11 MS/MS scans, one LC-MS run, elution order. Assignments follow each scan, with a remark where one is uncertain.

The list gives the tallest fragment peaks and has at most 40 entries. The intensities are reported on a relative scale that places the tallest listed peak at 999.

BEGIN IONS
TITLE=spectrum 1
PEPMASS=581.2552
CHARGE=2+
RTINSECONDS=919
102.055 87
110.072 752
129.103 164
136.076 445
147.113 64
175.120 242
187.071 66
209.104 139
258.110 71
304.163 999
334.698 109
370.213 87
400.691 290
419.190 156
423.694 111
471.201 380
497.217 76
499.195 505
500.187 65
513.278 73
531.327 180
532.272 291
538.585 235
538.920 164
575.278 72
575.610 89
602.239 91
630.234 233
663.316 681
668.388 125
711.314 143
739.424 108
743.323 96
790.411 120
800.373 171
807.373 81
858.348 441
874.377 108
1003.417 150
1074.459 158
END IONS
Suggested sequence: (pyro)-ESYHMIDER (prob. 0.65) / something else (prob. 0.35)
Precursor neutral mass: 1160.496 Da
Assignments:
imm. E 102.055
imm. H 110.072
imm. Y 136.076
y1 175.120
y2 304.163
y6(2+) 400.691
y3 419.190
a4 471.201
int. HMID 497.217
b4 499.195
y4 532.272
a5 602.239
b5 630.234
y5 663.316
b6 743.323
y6 800.373
b7 858.348

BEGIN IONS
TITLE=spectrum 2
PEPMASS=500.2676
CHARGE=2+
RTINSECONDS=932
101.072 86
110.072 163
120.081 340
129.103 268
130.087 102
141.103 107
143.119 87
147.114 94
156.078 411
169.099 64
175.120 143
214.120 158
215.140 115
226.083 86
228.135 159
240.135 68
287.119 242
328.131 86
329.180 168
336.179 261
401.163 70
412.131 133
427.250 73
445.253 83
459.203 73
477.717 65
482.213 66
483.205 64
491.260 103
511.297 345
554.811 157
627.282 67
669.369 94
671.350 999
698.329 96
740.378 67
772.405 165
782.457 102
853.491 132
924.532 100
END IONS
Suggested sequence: GGLTPENVGR (prob. 0.70) / something else (prob. 0.30)
Precursor neutral mass: 998.521 Da
Assignments:
y1 175.120
b3 228.135
b4 329.180
y6(2+) 336.179
y4 445.253
p-H2O(2+) 491.260
y6 671.350
y7 772.405

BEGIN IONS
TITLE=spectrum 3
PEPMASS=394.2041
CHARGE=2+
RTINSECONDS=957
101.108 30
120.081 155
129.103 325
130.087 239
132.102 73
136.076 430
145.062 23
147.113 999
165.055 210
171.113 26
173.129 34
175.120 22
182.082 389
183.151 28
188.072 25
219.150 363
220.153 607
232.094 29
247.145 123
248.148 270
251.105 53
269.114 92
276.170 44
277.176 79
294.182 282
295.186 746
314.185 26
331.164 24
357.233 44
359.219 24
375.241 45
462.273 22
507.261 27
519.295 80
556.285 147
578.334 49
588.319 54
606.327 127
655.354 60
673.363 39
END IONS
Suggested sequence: no reliable match
Precursor neutral mass: 786.394 Da

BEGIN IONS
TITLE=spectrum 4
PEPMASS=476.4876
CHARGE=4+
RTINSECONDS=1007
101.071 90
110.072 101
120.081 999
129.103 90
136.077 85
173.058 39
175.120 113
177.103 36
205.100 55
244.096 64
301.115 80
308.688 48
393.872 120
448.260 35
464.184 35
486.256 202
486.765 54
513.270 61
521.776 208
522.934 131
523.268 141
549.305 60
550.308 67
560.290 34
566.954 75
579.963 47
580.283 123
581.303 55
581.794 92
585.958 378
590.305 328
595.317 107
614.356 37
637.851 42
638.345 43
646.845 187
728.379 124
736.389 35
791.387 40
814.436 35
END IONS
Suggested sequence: no peptide assigned
Precursor neutral mass: 1901.921 Da

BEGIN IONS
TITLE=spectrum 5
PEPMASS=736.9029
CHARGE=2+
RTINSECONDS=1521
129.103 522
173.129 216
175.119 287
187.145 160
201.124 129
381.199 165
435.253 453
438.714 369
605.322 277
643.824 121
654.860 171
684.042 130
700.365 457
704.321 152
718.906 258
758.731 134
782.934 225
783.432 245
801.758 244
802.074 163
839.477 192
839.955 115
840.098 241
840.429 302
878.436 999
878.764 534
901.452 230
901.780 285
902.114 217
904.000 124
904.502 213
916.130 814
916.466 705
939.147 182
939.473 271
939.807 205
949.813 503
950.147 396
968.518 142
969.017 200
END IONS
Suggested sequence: KLLDSLVGAS(fo)AKGGE (prob. 0.35) / WREERWAALVR isolated at M+1 (prob. 0.05) / something else (prob. 0.60)
Precursor neutral mass: 1471.791 Da
Assignments under the best match:
b14-NH3(2+) 654.860
y8 704.321
y10 916.466

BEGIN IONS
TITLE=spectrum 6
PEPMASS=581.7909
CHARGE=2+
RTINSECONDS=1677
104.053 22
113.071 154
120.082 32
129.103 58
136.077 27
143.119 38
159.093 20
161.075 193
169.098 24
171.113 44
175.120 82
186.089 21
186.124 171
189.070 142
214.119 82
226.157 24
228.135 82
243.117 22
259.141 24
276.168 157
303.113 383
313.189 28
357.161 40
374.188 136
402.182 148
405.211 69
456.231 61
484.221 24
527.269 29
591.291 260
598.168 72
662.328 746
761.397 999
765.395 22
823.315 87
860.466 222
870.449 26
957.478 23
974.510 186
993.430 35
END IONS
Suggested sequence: GMNVVAWETR (prob. 0.99)
Theoretical neutral mass: 1161.5601 Da | Backbone bonds with an ion: 8 of 9 | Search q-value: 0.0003 | Precursor neutral mass: 1161.567 Da | Order not shown by the fragments: G1-M2
Assignments:
imm. M 104.053
int. VA-CO 143.119
imm. W 159.093
a2 161.075
int. VA 171.113
y1 175.120
int. NV-CO 186.124
b2 189.070
int. NV 214.119
y2-NH3 259.141
y2 276.168
b3 303.113
int. NVV 313.189
a4 374.188
b4 402.182
y3 405.211
b5-NH3 484.221
y4 591.291
y5 662.328
y6 761.397
y7 860.466
y8-NH3 957.478
y8 974.510

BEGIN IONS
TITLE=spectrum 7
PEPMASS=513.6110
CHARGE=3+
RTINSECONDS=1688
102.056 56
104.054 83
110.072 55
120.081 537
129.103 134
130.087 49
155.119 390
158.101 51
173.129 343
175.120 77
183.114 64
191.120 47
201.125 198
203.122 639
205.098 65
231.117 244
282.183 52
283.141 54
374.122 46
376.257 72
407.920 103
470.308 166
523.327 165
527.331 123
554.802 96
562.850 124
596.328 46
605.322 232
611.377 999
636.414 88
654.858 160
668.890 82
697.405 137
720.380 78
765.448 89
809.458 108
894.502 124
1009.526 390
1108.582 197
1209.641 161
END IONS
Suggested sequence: VMVTVDEE(me)VFTKK (prob. 0.60) / VMVTVDE(me)EVFTKK (prob. 0.05) / something else (prob. 0.35)
Precursor neutral mass: 1537.811 Da
Assignments under the best match:
imm. E 102.056
imm. M 104.054
imm. F 120.081
y1-H2O 129.103
y1-NH3 130.087
int. VT-CO 173.129
int. VT-H2O 183.114
int. VT 201.125
a2 203.122
b2 231.117
y3 376.257
y4 523.327
y9(2+) 554.802
y10(2+) 605.322
y11(2+) 654.858
y12(2+) 720.380
y6 765.448
y7 894.502
y8 1009.526
y9 1108.582
y10 1209.641

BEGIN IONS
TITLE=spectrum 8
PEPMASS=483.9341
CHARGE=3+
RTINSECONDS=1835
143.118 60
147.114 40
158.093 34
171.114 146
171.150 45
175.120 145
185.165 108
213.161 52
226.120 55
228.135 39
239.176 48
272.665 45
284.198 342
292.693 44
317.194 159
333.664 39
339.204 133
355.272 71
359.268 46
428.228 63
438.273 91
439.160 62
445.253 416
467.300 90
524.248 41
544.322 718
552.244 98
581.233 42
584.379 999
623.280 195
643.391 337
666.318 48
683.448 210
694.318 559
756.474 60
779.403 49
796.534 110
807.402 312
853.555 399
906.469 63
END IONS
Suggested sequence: no confident match
Precursor neutral mass: 1448.780 Da

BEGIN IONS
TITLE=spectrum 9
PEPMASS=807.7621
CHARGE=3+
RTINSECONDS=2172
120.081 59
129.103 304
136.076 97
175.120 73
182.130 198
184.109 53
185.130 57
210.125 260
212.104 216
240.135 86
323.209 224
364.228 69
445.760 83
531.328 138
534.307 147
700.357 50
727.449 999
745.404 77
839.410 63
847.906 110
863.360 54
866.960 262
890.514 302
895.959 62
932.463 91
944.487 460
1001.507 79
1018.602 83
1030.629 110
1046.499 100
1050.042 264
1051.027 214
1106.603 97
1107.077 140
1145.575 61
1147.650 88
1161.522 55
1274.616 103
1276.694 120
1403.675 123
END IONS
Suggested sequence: no reliable match
Precursor neutral mass: 2420.264 Da

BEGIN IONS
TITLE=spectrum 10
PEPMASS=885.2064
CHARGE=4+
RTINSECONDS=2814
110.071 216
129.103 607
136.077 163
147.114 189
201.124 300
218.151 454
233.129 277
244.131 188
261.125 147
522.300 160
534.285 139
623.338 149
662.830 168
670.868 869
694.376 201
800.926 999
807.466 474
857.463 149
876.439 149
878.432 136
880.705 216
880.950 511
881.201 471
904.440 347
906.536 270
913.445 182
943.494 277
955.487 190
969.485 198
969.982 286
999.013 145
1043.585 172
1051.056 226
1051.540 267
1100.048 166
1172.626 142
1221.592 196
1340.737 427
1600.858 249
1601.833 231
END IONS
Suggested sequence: EVDKFN(deam)GLKYELSQNGLPYPAEHVLAYLEAK isolated at M+1 (prob. 0.60) / EVDKFNGLKYELSQN(deam)GLPYPAEHVLAYLEAK isolated at M+1 (prob. 0.30)
Precursor neutral mass: 3536.796 Da (M+1 peak)
Assignments under the best match:
imm. H 110.071
y1-H2O 129.103
imm. Y 136.077
y1 147.114
a2 201.124
y2 218.151
int. PY-CO 233.129
int. DK 244.131
int. PY 261.125
y9(2+) 522.300
y14(3+) 534.285
y5 623.338
b11(2+) 662.830
y12(2+) 670.868
y6 694.376
y14(2+) 800.926
y7 807.466
y15(2+) 857.463
p-NH3(4+) 880.705
p-NH3(4+) iso1 880.950
p-NH3(4+) iso2 881.201
b8 904.440
y8 906.536
y9 1043.585
y10 1172.626
y12 1340.737
y14 1600.858

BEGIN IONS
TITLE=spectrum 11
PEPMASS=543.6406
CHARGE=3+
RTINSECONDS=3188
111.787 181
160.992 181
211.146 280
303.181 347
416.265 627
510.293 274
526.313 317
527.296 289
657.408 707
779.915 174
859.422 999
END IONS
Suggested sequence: PLVAEYADILQIGAR (prob. 0.90)
Theoretical neutral mass: 1627.8934 Da | Backbone bonds with an ion: 6 of 14 | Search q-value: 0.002 | Precursor neutral mass: 1627.900 Da | Order not shown by the fragments: P1-L2, V3-E5, Y6-D8, L10-Q11, G13-R15
Assignments:
b2 211.146
y3 303.181
y4 416.265
b5 510.293
y5-NH3 527.296
y6 657.408
b8 859.422

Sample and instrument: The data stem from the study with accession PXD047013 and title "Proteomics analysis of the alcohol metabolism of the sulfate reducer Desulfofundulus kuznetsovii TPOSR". The sample material stems from Desulfofundulus sp. TPOSR. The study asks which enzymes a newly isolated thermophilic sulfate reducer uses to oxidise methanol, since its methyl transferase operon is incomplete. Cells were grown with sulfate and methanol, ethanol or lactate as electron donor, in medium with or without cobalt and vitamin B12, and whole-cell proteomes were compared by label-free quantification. Experimental condition: strain: TPOSR (DSM 110707); genome: GCF_011393055.1; material: cells; treatment: lactate (20 mM) as electron donor; time: mid-exponential phase. The proteins underwent trypsin digestion. Fragmentation by HCD; spectra measured on Orbitrap Exploris 480.